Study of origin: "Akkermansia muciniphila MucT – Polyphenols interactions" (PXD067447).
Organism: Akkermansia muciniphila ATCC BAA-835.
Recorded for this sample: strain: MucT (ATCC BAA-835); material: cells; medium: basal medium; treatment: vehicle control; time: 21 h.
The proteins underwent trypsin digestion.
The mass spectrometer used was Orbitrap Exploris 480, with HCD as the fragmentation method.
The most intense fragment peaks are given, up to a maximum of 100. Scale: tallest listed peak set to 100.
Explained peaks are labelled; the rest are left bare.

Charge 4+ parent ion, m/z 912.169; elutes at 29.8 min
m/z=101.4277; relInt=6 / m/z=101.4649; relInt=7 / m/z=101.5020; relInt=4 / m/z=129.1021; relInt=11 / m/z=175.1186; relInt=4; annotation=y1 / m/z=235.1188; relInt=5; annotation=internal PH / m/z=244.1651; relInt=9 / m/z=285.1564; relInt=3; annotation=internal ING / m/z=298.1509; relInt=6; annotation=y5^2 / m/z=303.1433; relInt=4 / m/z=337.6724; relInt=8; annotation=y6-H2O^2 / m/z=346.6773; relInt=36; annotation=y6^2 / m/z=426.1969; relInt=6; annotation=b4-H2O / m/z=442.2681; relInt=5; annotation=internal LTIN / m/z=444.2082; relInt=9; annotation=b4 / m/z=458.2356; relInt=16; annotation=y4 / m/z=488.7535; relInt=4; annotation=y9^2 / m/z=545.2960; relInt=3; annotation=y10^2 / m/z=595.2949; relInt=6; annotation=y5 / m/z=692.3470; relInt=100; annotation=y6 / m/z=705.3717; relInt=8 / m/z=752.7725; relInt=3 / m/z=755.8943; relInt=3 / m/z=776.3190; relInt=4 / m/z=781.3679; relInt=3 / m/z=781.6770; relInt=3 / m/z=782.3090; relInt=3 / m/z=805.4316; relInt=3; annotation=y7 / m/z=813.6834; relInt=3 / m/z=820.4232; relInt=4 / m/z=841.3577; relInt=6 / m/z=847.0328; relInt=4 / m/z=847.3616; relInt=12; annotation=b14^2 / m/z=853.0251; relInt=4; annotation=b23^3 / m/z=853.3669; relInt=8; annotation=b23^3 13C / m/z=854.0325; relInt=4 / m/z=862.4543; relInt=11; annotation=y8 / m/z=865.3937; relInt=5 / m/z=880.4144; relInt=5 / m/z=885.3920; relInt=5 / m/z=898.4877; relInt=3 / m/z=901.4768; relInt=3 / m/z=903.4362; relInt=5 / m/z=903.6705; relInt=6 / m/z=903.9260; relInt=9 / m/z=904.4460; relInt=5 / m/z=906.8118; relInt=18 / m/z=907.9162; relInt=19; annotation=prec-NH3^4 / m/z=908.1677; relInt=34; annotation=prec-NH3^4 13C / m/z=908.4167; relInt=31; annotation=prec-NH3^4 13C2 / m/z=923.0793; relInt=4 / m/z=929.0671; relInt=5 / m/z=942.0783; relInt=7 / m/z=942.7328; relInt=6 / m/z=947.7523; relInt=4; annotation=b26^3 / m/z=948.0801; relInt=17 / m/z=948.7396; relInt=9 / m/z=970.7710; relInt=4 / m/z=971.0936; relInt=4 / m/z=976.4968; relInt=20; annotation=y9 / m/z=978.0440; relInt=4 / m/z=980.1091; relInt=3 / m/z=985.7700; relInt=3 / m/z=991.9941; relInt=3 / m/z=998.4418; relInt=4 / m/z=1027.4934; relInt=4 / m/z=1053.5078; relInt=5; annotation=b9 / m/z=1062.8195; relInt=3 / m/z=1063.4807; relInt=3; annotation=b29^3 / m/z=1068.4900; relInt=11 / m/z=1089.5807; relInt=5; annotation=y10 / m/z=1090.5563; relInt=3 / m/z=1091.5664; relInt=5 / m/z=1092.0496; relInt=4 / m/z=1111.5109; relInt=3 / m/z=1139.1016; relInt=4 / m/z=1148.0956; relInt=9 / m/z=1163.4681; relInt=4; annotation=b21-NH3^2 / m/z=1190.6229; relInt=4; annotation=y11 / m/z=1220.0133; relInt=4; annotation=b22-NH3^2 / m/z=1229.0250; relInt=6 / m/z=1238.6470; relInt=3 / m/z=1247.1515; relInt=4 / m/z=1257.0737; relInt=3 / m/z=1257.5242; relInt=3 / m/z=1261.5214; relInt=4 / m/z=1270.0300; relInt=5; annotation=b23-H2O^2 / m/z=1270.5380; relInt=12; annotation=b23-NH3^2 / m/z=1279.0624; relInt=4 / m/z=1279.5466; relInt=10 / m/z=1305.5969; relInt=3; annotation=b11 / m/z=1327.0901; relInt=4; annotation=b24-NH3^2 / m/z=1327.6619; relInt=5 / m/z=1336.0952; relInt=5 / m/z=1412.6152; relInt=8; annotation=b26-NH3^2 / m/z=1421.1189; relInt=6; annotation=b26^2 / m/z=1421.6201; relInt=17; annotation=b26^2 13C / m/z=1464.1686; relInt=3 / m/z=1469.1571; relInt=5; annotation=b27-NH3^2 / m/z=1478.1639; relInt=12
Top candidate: EGKEPIHFDHDCREGICGM(+15.99)CS(-18.01)LTINGIPHGPER, 0.20 or EGKEPIHFDHDCRE(-18.01)GICGM(+15.99)CSLTINGIPHGPER, 0.05
Precursor neutral mass: 3644.647 Da